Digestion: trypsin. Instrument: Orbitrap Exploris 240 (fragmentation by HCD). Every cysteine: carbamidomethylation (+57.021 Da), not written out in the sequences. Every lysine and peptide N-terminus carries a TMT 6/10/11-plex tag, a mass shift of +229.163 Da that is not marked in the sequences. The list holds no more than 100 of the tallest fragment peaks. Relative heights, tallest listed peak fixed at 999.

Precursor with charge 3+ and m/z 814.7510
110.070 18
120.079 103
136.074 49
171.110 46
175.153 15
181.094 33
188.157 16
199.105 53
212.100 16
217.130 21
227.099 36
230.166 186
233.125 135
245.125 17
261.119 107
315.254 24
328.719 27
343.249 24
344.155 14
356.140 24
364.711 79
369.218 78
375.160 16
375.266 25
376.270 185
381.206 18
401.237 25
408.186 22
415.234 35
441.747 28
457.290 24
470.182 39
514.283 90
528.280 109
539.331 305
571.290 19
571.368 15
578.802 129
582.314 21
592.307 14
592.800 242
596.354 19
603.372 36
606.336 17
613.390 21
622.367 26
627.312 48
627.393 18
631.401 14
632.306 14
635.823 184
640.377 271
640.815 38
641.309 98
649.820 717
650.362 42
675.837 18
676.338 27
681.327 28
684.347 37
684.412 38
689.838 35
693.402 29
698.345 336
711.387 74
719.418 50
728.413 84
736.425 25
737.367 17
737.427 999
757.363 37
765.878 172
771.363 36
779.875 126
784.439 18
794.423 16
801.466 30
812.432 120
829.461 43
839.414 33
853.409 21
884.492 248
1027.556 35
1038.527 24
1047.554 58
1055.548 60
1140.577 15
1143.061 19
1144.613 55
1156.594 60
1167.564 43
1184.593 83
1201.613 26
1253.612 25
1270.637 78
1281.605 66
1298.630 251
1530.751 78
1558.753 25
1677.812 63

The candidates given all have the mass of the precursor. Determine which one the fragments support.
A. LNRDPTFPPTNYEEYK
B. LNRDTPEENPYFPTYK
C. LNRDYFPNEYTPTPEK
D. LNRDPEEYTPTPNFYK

Option: B; peptide: LNRDTPEENPYFPTYK. Matching b and y ions: 7 for A, 25 for B, 7 for C and 7 for D.

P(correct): 0.99
Labelled peaks:
- y(1), 376.270
- y(2), 539.331
- y(3), 640.377
- y(4), 737.427
- y(4)^2+, 369.218
- y(5), 884.492
- y(6), 1047.554
- y(7), 1144.613
- b(1), 343.249
- b(2), 457.290
- b(3), 613.390
- b(4), 728.413
- b(4)^2+, 364.711
- b(5), 829.461
- b(5)^2+, 415.234
- b(7), 1055.548
- b(7)^2+, 528.280
- b(8), 1184.593
- b(8)^2+, 592.800
- b(9), 1298.630
- b(9)^2+, 649.820
- b(10)^2+, 698.345
- b(11), 1558.753
- b(11)^2+, 779.875
- b(12)^2+, 853.409
- y(3)-H2O, 622.367
- y(4)-H2O, 719.418
- b(4)-NH3, 711.387
- b(5)-NH3, 812.432
- b(7)-NH3, 1038.527
- b(8)-NH3, 1167.564
- b(9)-NH3, 1281.605
- b(9)-H2O^2+, 640.815
- b(9)-NH3^2+, 641.309
- b(10)-NH3^2+, 689.838
- b(11)-NH3^2+, 771.363
- a(1), 315.254
- a(5), 801.466
- a(7), 1027.556
- a(8), 1156.594
- a(9), 1270.637
- a(11), 1530.751
- int(TP-CO), 171.110
- int(TP-H2O), 181.094
- int(TP), 199.105
- int(NP), 212.100
- int(FP-CO), 217.130
- int(PE), 227.099
- int(PY-CO), 233.125
- int(FP), 245.125
- int(PY), 261.119
- int(PEE), 356.140
- int(NPY), 375.160
- int(PYF), 408.186
- int(PEEN), 470.182
- imm F, 120.079
- imm Y, 136.074
- whole tag, 230.166